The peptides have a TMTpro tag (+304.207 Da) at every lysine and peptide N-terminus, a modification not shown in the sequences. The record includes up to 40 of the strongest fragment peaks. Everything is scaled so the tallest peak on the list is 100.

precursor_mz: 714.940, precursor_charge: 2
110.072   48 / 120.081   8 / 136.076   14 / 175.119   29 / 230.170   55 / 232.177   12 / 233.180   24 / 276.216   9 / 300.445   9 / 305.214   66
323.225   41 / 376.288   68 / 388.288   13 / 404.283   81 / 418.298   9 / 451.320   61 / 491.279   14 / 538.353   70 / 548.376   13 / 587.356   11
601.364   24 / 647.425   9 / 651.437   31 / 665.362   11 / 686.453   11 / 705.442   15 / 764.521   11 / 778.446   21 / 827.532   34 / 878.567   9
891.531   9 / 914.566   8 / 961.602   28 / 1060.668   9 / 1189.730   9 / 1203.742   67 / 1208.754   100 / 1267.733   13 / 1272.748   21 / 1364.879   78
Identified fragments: 451.320: y1 +K | 538.353: y2 +S | 651.437: y3 +I | 764.521: y4 +L | 878.567: y5 +N | 404.283: b1 +V | 665.362: b3 +M[+15.9949]N | 778.446: b4 +L | 891.531: b5 +I | 961.602: y6-CH4SO | 601.364: b3-CH4SO | 827.532: b5-CH4SO | 914.566: b6-CH4SO | 376.288: a1 | 305.214: whole tag
Rank 1: VM[+15.9949]NLISK
How sure: near certain
PTMs: oxidation on M2; Molecular formula: C51[13C]14H115N11[15N]4O17S; Calculated monoisotopic mass: 1427.8667 Da; Explained intensity: 45%; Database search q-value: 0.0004

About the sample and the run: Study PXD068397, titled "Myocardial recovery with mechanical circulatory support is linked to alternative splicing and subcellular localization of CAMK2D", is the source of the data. Organism of origin: Homo sapiens. The sample was digested using trypsin. The instrument was Q Exactive HF-X. Fragment peaks have been charge-reduced to 1+ wherever their charge could be determined.